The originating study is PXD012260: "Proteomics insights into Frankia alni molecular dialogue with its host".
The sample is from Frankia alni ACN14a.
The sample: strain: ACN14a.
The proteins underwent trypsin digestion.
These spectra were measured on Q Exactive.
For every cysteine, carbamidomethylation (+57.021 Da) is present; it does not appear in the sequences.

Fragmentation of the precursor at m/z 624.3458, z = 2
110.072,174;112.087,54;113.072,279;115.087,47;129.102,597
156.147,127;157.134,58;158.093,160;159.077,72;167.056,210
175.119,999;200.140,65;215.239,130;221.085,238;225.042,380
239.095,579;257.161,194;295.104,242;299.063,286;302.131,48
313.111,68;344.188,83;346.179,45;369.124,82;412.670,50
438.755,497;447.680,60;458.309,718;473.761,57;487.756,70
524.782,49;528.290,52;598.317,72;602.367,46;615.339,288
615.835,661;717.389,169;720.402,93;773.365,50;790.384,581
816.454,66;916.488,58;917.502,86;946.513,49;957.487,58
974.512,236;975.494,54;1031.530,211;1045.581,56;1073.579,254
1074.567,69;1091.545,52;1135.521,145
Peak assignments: 175.119: y1 +R | 458.309: y4 +AIV | 720.402: y6 +FD | 438.755: y7++ +R | 524.782: y9++ +GD | 200.140: b2 +AK | 257.161: b3 +G | 528.290: b5 +DR | 790.384: b7 +FD | 974.512: b9 +AI | 487.756: b9++ | 1073.579: b10 +V | 158.093: y1-NH3 | 1031.530: y9-NH3 | 773.365: b7-NH3 | 957.487: b9-NH3 | 946.513: a9 | 1045.581: a10 | 615.339: precursor-H2O++ | 615.835: precursor-NH3++ | 112.087: Imm-R-NH3
First choice: AKGDRFDAIVR - 0.99
Chemical formula: C54H90N18O16
Monoisotopic mass: 1246.6782 Da
Matched intensity: 53%
Bond coverage: 7 of 10